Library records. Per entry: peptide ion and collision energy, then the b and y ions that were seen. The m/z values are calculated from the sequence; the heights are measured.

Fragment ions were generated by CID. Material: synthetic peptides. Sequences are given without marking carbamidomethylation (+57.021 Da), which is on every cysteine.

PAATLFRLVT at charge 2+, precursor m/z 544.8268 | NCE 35
485.298/100 [b9++]
435.763/38 [b8++]
635.388/29 [y5]
920.556/20 [y8]
870.520/19 [b8]
488.319/15 [y4]
748.472/13 [y6]
849.519/11 [y7]
969.588/10 [b9]
454.266/9 [b5]
379.221/9 [b7++]
757.436/7 [b7]
240.134/7 [b3]
341.182/6 [b4]
332.218/5 [y3]
425.263/5 [y7++]
169.097/5 [b2]
991.594/4 [y9]
496.300/3 [y9++]
219.134/2 [y2]
601.334/2 [b6]
460.782/2 [y8++]
318.197/1 [y5++]

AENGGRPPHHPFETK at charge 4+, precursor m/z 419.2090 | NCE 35
491.916/100 [y13+++]
453.902/10 [y12+++]
201.087/8 [b2]
534.931/6 [y14+++]
476.225/5 [b13+++]
248.160/4 [y2]
311.166/4 [y5++]
621.324/3 [y5]
527.252/3 [b10++]
379.695/2 [y6++]
680.349/1 [y12++]
434.895/1 [y11+++]
458.723/1 [b9++]
545.277/1 [y9++]
351.837/1 [b10+++]
509.908/1 [b14+++]
524.271/1 [y4]
315.130/1 [b3]
651.839/1 [y11++]
363.854/1 [y9+++]
623.328/1 [y10++]
293.141/1 [b6++]
758.383/1 [y6]
496.751/1 [y8++]
448.225/1 [y7++]
916.438/1 [b9]
372.151/1 [b4]
147.113/1 [y1]
585.274/1 [b6]
341.667/1 [b7++]
429.173/1 [b5]
377.203/1 [y3]
649.313/1 [b12++]
390.193/1 [b8++]
433.211/1 [b12+++]
682.327/1 [b7]
384.188/1 [b11+++]
575.779/1 [b11++]
331.503/1 [y8+++]
253.466/1 [y6+++]
779.379/1 [b8]
262.639/1 [y4++]
189.105/1 [y3++]
992.495/1 [y8]

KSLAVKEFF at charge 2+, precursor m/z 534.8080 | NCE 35
940.514/100 [y8]
499.324/57 [b5]
570.292/43 [y4]
740.398/34 [y6]
853.482/34 [y7]
452.269/33 [b8++]
669.361/30 [y5]
627.419/19 [b6]
313.155/19 [y2]
756.461/17 [b7]
903.530/15 [b8]
400.255/12 [b4]
166.086/8 [y1]
216.134/6 [b2]
442.197/5 [y3]
329.218/4 [b3]
314.213/4 [b6++]
250.166/1 [b5++]
335.184/1 [y5++]
285.650/1 [y4++]